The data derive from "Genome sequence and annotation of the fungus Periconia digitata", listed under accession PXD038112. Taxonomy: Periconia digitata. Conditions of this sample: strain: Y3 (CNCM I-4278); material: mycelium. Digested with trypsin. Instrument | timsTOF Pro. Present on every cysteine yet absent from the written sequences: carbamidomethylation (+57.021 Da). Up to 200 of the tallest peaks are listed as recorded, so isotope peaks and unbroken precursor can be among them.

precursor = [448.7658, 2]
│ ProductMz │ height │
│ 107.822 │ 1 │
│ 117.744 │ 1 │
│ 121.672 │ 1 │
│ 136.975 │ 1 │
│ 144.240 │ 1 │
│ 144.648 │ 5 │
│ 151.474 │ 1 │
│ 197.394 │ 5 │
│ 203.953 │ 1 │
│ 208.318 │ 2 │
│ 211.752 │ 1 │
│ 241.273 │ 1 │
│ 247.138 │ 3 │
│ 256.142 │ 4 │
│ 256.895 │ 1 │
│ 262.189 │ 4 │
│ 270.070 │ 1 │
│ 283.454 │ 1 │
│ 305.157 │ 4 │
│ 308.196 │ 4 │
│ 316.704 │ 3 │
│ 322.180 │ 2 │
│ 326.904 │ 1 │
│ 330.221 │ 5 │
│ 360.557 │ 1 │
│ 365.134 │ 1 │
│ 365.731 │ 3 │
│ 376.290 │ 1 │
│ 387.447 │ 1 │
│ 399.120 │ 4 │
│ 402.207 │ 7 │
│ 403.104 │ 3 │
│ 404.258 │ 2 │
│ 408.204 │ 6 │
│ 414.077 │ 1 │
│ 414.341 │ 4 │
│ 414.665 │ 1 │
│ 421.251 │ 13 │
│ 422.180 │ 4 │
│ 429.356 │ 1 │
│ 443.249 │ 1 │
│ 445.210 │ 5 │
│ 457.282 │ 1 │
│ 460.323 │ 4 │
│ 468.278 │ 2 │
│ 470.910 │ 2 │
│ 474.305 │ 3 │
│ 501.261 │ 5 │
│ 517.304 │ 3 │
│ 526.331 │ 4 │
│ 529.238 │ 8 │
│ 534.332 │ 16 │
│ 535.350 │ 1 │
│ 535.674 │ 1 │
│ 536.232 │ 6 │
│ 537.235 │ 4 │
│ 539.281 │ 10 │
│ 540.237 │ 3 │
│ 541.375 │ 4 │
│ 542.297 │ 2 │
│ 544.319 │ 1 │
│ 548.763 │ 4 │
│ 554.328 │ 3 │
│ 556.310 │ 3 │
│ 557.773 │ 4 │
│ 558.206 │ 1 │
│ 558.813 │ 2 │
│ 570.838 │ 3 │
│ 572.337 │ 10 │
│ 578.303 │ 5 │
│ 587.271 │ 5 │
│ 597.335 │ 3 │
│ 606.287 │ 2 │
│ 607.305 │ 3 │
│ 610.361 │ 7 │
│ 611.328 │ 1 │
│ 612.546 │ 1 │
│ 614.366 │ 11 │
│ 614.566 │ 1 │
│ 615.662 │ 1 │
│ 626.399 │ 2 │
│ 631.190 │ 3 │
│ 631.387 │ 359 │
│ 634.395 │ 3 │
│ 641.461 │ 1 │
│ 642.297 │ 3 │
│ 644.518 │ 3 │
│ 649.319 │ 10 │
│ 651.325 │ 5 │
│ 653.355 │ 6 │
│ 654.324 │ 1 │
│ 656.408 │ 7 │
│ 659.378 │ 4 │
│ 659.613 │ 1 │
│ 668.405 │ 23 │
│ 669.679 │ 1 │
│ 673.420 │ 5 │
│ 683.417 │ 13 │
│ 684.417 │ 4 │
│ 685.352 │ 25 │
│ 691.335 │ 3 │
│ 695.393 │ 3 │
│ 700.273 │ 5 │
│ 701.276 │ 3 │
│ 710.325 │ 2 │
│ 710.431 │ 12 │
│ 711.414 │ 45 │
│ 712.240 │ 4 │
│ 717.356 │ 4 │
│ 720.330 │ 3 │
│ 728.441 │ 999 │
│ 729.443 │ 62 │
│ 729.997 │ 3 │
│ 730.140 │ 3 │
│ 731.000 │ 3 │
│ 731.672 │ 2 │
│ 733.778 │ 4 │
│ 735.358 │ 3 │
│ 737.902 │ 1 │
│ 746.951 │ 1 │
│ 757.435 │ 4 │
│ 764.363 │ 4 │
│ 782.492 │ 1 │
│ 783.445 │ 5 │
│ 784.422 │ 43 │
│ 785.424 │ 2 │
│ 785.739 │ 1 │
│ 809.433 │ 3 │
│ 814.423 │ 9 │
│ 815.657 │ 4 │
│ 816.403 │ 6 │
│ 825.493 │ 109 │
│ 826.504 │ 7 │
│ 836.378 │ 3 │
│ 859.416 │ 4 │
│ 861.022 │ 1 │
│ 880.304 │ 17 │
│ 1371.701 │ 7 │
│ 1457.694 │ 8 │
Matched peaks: y2 322.180, y3 421.251, y4 534.332, y5 631.387, y6 728.441, y7 825.493, y2-NH3 305.157, y4-NH3 517.304, y5-NH3 614.366, y6-NH3 711.414, int PPI 308.196, int PPIVF 554.328, y6 isotope 729.443
Rank 1: APPPIVFR - very high
Modified residues: none; Chemical formula: C44H69N11O9; Theoretical neutral mass: 895.5280 Da; Precursor error: -12.2 ppm; Explained intensity: 76%; Bond coverage: 6 of 7; Protein: Cytochrome b5 heme-binding domain-containing protein (PDIGIT_LOCUS13500, A0A9W4XQA5); Position in protein: 47-54; Species: Periconia digitata; Stretches of unproven order: F7-R8